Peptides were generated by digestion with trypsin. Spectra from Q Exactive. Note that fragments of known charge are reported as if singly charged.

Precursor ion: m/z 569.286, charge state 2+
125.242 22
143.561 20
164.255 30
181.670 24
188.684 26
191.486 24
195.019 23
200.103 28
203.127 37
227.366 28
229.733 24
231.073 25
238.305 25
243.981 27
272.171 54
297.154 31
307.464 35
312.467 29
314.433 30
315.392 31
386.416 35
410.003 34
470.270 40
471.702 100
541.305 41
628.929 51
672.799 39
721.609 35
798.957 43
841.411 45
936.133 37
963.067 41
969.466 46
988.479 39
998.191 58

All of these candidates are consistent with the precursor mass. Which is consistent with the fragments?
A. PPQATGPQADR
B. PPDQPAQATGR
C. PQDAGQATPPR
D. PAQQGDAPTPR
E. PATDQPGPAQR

D fits best.

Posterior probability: 0.99
Annotation: 272.171 is y2; 297.154 is b3; 470.270 is y4; 541.305 is y5; 841.411 is y8; 969.466 is y9